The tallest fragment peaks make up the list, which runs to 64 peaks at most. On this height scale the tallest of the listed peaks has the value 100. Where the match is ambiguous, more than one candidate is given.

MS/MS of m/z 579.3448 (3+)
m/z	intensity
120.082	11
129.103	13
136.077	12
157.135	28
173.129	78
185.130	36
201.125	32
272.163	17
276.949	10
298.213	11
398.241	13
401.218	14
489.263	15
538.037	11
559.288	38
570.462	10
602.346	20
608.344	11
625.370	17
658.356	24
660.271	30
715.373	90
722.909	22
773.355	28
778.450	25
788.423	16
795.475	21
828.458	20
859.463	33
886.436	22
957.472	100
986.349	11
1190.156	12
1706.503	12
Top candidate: QVIANVLGILGVSAPER [highly likely]
PTMs: none | Theoretical neutral mass: 1734.9992 Da | Explained intensity: 32% | Cleavages seen: 7 of 16 | From protein: Arginine--tRNA ligase (argS, A0A8S0W6D8) | Location: 544-560 | Taxon: Acididesulfobacillus acetoxydans
Marked peaks: internal-VIAN at 398.24 | y3 at 401.22 | y5 at 559.29 | b6-17 at 608.34 | b6 at 625.37 | y6 at 658.36 | y7 at 715.37 | b8-17 at 778.45 | b8 at 795.48 | y8 at 828.46

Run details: The sample was prepared from Acididesulfobacillus acetoxydans. Acididesulfobacillus acetoxydans, an acidophilic sulfate reducer, was grown with nitrate or sulfate as electron acceptor to find enzymes of dissimilatory nitrate reduction to ammonium. Comparative proteomics of four biological replicates per condition was performed. Experimental condition: strain: DSM 29876; material: cells; medium: anoxic basal medium with glycerol and yeast extract; time: mid-exponential phase; treatment: nitrate as electron acceptor (20 mM nitrate). Enzyme used for proteolysis: trypsin. MS/MS on Orbitrap Exploris 480, fragmentation by HCD.